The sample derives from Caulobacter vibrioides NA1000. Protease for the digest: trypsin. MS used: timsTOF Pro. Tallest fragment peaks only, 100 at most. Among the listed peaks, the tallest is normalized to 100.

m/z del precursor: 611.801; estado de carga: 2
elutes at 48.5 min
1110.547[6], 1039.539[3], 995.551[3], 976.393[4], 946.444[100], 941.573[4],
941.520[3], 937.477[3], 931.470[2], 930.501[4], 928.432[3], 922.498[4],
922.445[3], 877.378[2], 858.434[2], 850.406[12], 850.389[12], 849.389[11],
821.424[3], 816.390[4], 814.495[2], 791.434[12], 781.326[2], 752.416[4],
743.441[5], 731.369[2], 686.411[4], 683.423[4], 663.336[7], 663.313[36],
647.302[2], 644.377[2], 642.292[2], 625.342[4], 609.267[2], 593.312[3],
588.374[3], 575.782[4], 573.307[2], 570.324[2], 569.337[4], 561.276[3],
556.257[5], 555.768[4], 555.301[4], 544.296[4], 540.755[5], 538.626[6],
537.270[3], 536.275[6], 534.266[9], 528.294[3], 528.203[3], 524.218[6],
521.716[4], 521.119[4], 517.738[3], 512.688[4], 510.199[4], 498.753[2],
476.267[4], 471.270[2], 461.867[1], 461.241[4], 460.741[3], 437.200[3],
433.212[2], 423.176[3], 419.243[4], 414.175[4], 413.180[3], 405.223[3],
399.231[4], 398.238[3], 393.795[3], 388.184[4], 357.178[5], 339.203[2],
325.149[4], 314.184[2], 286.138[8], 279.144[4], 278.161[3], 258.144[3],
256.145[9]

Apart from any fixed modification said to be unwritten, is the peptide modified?
No, none to report.

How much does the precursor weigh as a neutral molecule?
With 1.00728 as the proton mass, (m/z − 1.00728) × 2 = 1221.587 Da.

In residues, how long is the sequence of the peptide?
A total of 9 residues.

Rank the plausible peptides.
- LYPWEDMLR (prob. 0.99)

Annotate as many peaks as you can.
946.44: y7
663.31: y5
850.39: y6 isotope
849.39: y6
534.27: y4
419.24: y3
413.18: internal PWE
928.43: y7-H2O

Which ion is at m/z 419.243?
The peak at m/z 419.243 is y3: the last 3 residues (MLR), charge 1+.

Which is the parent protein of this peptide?
Glutathionylspermidine synthase family (CCNA_02446, A0A0H3CAN6), residues 232 to 240.

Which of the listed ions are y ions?
y3, y4, y5, y6 and y7.

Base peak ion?
m/z: 946.444 | Ion: y7 | Description: the last 7 residues (PWEDMLR), charge 1+